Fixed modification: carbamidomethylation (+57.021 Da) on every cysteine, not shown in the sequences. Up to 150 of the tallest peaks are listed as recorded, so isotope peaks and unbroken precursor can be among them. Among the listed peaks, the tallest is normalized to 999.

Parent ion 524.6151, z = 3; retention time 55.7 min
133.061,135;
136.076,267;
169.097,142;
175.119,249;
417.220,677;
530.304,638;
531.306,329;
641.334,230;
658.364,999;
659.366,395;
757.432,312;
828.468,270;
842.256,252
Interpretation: VNQPASFAVQLNGAR - highly likely
Modifications: none | Elemental formula: C68H110N22O21 | Calculated monoisotopic mass: 1570.8216 Da | Error: +1.2 ppm | Matched intensity: 87% | Bond coverage: 6 of 14 | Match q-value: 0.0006 | Protein: Filamin-C (Flnc, Q8VHX6) | Location: 2424-2438 | Residues the ladder does not order: V1-F7, N12-A14
Matched peaks:
658.364,y6
417.220,y4
530.304,y5
659.366,y6 isotope
531.306,y5 isotope
757.432,y7
828.468,y8
175.119,y1
641.334,y6-NH3
169.097,internal PA

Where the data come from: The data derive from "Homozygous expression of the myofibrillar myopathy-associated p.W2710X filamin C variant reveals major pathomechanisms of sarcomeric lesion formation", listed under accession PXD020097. Organism: Mus musculus. Laser microdissection of type I and II soleus fiber sarcoplasm; formic acid lysis, reduction/alkylation, tryptic digestion; ~200 ng peptides on UltiMate 3000 nano LC coupled to Q Exactive, label-free DDA; Mascot search, spectral counting. Experimental condition: material: soleus muscle fiber sarcoplasm, laser-microdissected; extract: tryptic digest. Digestion was done with trypsin. The instrument in this experiment was Q Exactive.